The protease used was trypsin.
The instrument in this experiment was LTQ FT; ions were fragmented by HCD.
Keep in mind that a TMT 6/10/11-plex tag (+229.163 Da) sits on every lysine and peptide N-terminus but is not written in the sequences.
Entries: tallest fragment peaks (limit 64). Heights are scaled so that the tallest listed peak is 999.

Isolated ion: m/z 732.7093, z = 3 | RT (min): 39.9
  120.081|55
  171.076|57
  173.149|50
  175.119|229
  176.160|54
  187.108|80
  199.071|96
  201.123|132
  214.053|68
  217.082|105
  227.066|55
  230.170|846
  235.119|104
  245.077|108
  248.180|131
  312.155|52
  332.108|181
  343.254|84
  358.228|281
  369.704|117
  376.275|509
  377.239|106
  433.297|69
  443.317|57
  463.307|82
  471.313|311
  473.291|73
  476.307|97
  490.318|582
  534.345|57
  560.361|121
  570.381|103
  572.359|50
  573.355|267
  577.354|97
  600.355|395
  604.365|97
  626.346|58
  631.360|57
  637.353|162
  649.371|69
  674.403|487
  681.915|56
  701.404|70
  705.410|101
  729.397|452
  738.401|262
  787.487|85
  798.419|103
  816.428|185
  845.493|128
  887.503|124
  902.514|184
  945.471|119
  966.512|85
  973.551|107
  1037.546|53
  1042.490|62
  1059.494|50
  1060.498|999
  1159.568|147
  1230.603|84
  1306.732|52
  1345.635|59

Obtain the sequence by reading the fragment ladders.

The precursor at m/z 732.7093 with charge 3+ has a neutral mass of 2195.106 Da.

y series, read from the C-terminus, starting from water plus a proton (19.018):
y1 376.275: +357.257 = K(+229.16)
y2 490.318: +114.043 = N
y3 637.353: +147.035 = M(+15.99)
y4 738.401: +101.048 = T
y6 966.512: +228.111 = a gap that may be D + L/I, or E + V, or M + P (this step gives no order)
y7 1037.546: +71.034 = A
What is left from the last y ion to MH+: 1158.57 = an unresolved gap

b ions read from the N-terminal end; the starting point is a proton (1.007):
b1 358.228: +357.221 = Q with the terminal +229.16
b2 471.313: +113.085 = L/I
b3 600.355: +129.042 = E
b4 729.397: +129.042 = E
b5 816.428: +87.031 = S
b6 945.471: +129.043 = E
b7 1060.498: +115.027 = D
b8 1159.568: +99.070 = V
b9 1230.603: +71.035 = A
b10 1345.635: +115.032 = a gap consistent with D

b 1345.635 plus y 738.401 differs from the neutral mass plus two protons by 113.08 = L/I

Together the steps give QLEESEDVA(115.032 Da)LTM[+15.9949]NK, with each open stretch written as its mass. L stands for leucine or isoleucine, which have the same mass.

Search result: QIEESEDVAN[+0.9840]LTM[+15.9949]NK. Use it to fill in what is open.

- N[+0.9840]: calculated 115.027, observed 115.032
Whole peptide: calculated 2195.103 Da, measured 2195.106.

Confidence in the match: almost certain
Ions assigned:
m/z 199.07: internal-ES-H2O
m/z 217.08: internal-ES
m/z 227.07: internal-ED-H2O
m/z 230.17: cleaved tag
m/z 245.08: internal-ED
m/z 332.11: internal-SED
m/z 358.23: b1
m/z 369.70: y4 2+
m/z 376.28: y1
m/z 443.32: a2
m/z 471.31: b2
m/z 473.29: y2-NH3
m/z 490.32: y2
m/z 572.36: a3
m/z 573.36: y3-CH4SO
m/z 600.36: b3
m/z 637.35: y3
m/z 674.40: y4-CH4SO
m/z 701.40: a4
m/z 729.40: b4
m/z 738.40: y4
m/z 787.49: y5-CH4SO
m/z 798.42: b5-H2O
m/z 816.43: b5
m/z 902.51: y6-CH4SO
m/z 945.47: b6
m/z 966.51: y6
m/z 973.55: y7-CH4SO
m/z 1037.55: y7
m/z 1042.49: b7-H2O
m/z 1060.50: b7
m/z 1159.57: b8
m/z 1230.60: b9
m/z 1345.64: b10